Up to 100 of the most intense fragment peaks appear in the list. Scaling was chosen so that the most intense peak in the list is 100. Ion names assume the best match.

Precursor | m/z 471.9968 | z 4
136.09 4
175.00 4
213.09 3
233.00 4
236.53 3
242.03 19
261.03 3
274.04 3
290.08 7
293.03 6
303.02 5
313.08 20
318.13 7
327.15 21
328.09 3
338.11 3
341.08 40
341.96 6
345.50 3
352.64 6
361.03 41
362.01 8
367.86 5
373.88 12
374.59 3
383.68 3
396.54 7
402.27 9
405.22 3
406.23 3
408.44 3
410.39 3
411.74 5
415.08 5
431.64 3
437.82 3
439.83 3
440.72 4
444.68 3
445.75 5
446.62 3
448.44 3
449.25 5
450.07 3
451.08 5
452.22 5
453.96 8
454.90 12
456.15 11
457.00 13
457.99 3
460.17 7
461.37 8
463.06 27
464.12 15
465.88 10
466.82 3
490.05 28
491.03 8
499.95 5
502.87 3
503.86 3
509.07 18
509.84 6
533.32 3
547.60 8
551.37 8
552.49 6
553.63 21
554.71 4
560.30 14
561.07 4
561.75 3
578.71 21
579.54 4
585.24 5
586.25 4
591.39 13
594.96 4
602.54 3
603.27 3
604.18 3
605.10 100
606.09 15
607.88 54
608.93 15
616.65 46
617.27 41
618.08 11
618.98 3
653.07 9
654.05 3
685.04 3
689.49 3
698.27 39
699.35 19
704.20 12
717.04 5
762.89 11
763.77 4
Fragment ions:
175.00 → y1 +R
290.08 → y2 +D
361.03 → y3 +A
490.05 → y4 +E
653.07 → y5 +Y
327.15 → y5^2
553.63 → y14^3
591.39 → y15^3 +L
560.30 → b10^2
616.65 → b11^2 +I
698.27 → b12^2 +Y
762.89 → b13^2 +E
551.37 → b10-H2O^2
607.88 → b11-H2O^2
373.88 → b3 or b10^3
362.01 → y3 iso1
491.03 → y4 iso1
654.05 → y5 iso1
Candidate peptides:
- ILM[+15.9949]HGTLHVTIYEADR (99%)
Modified residues: oxidation on M3; Chemical formula: C83H133N23O25S; Calculated monoisotopic mass: 1883.9564 Da; Share of listed intensity explained: 34%; Measured neutral mass: 1883.958 Da

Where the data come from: Protease: trypsin. Fragmentation technique: CID. Expect fragment mass errors of up to 0.5 m/z.